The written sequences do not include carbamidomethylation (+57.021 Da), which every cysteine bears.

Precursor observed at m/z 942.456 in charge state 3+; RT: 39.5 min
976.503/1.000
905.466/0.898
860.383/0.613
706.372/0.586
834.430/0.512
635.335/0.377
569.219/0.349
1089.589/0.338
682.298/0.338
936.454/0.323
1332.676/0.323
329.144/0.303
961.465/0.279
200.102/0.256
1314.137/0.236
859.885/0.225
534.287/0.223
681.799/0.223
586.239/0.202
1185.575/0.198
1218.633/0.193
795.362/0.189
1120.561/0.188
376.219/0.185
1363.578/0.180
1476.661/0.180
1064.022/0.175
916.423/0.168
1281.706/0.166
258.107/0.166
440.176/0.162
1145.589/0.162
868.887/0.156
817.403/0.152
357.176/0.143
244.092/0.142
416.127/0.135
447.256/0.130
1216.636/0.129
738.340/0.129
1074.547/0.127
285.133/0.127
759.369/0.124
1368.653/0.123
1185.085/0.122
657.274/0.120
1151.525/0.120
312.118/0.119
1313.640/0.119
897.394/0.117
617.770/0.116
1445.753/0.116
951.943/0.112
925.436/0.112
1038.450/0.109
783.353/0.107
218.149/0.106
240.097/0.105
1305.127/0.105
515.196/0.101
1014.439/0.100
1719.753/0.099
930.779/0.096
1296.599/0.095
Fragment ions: [(218.15, "y2+"), (376.22, "y4+"), (447.26, "y5+"), (534.29, "y6+"), (635.34, "y7+"), (706.37, "y8+"), (834.43, "y9+"), (905.47, "y10+"), (976.50, "y11+"), (1089.59, "y12+"), (1218.63, "y13+"), (1332.68, "y14+"), (1445.75, "y15+"), (1064.02, "y21++"), (1120.56, "y22++"), (1185.09, "y23++"), (1313.64, "y25++"), (200.10, "b2+"), (329.14, "b3+"), (586.24, "b5+"), (868.89, "b15++"), (925.44, "b16++"), (817.40, "y9-NH3+"), (1305.13, "y25-NH3++"), (312.12, "b3-NH3+"), (440.18, "b4-NH3+"), (569.22, "b5-NH3+"), (682.30, "b6-NH3+"), (783.35, "b7-NH3+"), (897.39, "b8-H2O+"), (617.77, "b11-H2O++"), (1363.58, "b12-NH3+"), (681.80, "b12-H2O++"), (1476.66, "b13-NH3+"), (738.34, "b13-H2O++"), (795.36, "b14-H2O++"), (1719.75, "b15-NH3+"), (859.89, "b15-H2O++"), (860.38, "b15-NH3++"), (916.42, "b16-H2O++"), (951.94, "b17-H2O++"), (936.45, "precursor-H2O+++"), (240.10, "internal EQ-H2O"), (244.09, "internal NE"), (258.11, "internal EQ"), (357.18, "internal INE"), (1314.14, "y25++ 13C")]
Top candidate: QAEQELTDAHEQINELAAQATSASAAK (99%)
Mods: none
Chemical formula: C116H189N35O47
Explained intensity: 83%
Species: Nezara viridula

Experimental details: The specimen is from Nezara viridula. The proteins were cleaved with trypsin. Instrument: Q Exactive Plus.